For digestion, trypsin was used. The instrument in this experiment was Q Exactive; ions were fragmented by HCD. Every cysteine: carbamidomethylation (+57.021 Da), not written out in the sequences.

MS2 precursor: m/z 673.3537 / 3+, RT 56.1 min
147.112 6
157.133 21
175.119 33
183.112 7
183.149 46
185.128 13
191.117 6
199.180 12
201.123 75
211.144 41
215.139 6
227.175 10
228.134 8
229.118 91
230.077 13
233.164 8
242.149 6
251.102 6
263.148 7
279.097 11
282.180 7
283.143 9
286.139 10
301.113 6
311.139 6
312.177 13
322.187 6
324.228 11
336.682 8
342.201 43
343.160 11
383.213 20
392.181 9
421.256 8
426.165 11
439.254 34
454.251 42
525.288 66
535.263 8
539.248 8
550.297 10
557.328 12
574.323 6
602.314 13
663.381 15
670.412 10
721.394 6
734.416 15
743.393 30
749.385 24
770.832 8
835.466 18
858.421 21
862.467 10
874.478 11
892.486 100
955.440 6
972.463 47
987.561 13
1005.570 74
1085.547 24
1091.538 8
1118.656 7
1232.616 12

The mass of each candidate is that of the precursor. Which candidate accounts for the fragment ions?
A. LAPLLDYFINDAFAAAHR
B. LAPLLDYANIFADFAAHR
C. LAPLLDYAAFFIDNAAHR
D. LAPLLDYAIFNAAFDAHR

A; LAPLLDYFINDAFAAAHR. Match counts for b and y ions: 14 for A, 7 for B, 7 for C and 6 for D.

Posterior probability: 99%
Fragment annotation: y1 175.119; y2 312.177; y3 383.213; y4 454.251; y5 525.288; y5^2 263.148; y6^2 336.682; y7 743.393; y8 858.421; y9 972.463; y10 1085.547; y11 1232.616; b2 185.128; b3 282.180; y9-NH3 955.440; a2 157.133; int. NDA 301.113; int. PLL 324.228; int. IND 343.160; int. LDY 392.181; int. DYF 426.165; int. PLLD 439.254; int. LDYF 539.248; int. PLLDY 602.314; int. PLLDYF 749.385
Looks chimeric with: DLILGTALEVFR (2+, m/z 673.89): b2 229.118; y2 322.187; b3 342.201; y3 421.256; y4 550.297; y5 663.381; y6 734.416; y7 835.466; y8 892.486; y9 1005.570; y10 1118.656